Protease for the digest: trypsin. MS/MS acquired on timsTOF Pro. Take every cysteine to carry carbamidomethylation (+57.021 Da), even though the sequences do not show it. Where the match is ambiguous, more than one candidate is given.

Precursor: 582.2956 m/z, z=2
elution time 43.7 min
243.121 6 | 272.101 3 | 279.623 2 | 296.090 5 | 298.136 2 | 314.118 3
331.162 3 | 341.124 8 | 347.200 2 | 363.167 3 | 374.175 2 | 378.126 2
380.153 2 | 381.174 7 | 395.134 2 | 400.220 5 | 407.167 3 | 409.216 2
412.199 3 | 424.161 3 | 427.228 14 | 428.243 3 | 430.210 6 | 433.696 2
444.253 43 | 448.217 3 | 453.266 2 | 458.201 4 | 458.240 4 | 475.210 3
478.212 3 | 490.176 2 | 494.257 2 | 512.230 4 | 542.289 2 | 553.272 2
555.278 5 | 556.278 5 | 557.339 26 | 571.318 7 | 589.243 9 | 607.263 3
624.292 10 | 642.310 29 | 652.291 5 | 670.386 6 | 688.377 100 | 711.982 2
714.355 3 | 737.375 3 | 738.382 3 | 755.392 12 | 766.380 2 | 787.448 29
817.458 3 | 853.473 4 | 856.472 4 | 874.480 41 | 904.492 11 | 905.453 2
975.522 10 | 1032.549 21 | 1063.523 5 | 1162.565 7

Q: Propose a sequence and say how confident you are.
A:
* MGTSVMLPTAR (very strong, 99%)

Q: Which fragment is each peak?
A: y6+ = 688.377, y4+ = 444.253, y8+ = 874.480, y7+ = 787.448, y5+ = 557.339, y10+ = 1032.549, y4-NH3+ = 427.228, y9+ = 975.522, b6-H2O+ = 589.243, b5-H2O+ = 458.201, y8-H2O+ = 856.472, b6+ = 607.263, b3-H2O+ = 272.101, y3+ = 347.200

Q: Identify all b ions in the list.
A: b6.

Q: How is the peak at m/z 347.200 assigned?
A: m/z: 347.200 | Ion: y3+ | Description: the last 3 residues (TAR), charge 1+

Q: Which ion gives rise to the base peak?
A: m/z 688.377 = y6+; the last 6 residues (MLPTAR), charge 1+.

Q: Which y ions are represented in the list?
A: y3, y4, y5, y6, y7, y8, y9 and y10.